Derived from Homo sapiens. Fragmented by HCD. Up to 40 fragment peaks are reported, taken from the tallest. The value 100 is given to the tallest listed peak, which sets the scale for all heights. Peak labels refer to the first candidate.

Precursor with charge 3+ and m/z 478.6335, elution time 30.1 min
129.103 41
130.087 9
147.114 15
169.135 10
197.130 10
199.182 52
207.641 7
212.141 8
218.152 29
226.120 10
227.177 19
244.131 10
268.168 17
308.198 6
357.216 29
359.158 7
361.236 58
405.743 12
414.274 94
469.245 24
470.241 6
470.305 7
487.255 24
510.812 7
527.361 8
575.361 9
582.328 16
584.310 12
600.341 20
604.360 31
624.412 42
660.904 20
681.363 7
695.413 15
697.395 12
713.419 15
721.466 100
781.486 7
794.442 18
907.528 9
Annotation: y7 = 721.466; y4 = 414.274; y7++ = 361.236; a2 = 199.182; y6 = 624.412; y1-H2O = 129.103; y11++ = 604.360; b6++ = 357.216; y2 = 218.152; internal KDKD = 487.255; y12++ = 660.904; b2 = 227.177; internal PVA = 268.168; b6 = 713.419; b6-H2O = 695.413; y1 = 147.114; b7++ = 405.743; internal PV = 197.130; internal KD = 244.131; b3-H2O++ = 169.135; b8 = 907.528; y1-NH3 = 130.087; internal PPIPVA = 575.361; y5 = 527.361; y4++ = 207.641; internal DKD = 359.158; b4 = 470.305; b9++ = 510.812; internal PPI = 308.198
Ranking:
  ILKDKDPPIPVAK, 99%
Modifications: none
Calculated monoisotopic mass: 1432.8654 Da
Mass error: +9.3 ppm
From protein: Protein disulfide-isomerase A4 (PDIA4, P13667)
Organism: Homo sapiens
Stretches of unproven order: K3-D4, K5-D6, P10-V11